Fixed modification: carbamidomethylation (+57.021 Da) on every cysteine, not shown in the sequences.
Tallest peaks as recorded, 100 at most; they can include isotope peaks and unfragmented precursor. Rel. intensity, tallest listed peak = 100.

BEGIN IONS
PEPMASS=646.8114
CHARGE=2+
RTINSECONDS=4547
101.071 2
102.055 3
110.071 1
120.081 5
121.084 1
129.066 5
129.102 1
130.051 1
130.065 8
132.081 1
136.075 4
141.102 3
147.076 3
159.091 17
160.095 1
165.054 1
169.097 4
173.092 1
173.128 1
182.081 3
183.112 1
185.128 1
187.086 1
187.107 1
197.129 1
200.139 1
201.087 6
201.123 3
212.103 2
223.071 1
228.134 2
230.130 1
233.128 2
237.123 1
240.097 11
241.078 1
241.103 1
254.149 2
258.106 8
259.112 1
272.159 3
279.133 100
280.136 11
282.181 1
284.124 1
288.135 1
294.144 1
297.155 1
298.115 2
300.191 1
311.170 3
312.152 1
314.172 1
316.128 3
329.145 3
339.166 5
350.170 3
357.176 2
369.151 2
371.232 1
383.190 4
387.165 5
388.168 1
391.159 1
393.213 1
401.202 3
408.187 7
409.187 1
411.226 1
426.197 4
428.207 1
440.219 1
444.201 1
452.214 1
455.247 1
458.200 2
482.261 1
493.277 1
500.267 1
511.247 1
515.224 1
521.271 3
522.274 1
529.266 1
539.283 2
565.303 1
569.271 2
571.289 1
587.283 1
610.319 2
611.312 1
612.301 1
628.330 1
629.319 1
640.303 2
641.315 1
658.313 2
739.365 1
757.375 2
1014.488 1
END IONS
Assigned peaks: 182.081 y1 +Y, 279.133 y2 +P, 350.170 y3 +A, 258.106 b2 +EQ, 357.176 b3 +V, 628.330 b6 +SLA, 757.375 b7 +E, 1014.488 b9 +WA, 240.097 b2-H2O, 339.166 b3-H2O, 426.197 b4-H2O, 539.283 b5-H2O, 610.319 b6-H2O, 739.365 b7-H2O, 102.055 a1, 141.102 AP-CO internal, 169.097 AP internal, 173.092 AE-CO internal, 173.128 SL-CO internal, 183.112 SL-H2O internal, 185.128 LA internal, 187.107 VS internal, 200.139 QV-CO internal, 201.087 AE internal, 201.123 SL internal, 228.134 QV internal, 254.149 SLA-H2O internal, 272.159 SLA internal, 282.181 VSL-H2O internal, 288.135 EW-CO internal, 300.191 VSL internal, 314.172 LAE internal, 316.128 EW internal, 387.165 AEW internal, 401.202 SLAE internal, 458.200 AEWA internal, 101.071 imm. Q, 136.075 imm. Y, 159.091 imm. W, 160.095 imm. W+i, 241.103 b2-H2O+i, 259.112 b2+i, 280.136 y2+i, 388.168 AEW internal+i
Proposed peptide: EQVSLAEWAPY, almost certain, 99%
Molecular formula: C60H85N13O19
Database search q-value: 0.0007
Cleavage: one end was not made by the enzyme

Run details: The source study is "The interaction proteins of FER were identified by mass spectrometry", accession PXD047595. Organism(s): Arabidopsis thaliana. Conditions of this sample: genotype: FER-GFP transgenic; treatment: FER-GFP pull-down. Digested with trypsin. The peptide ions were fragmented by HCD; the mass spectrometer was Q Exactive Plus.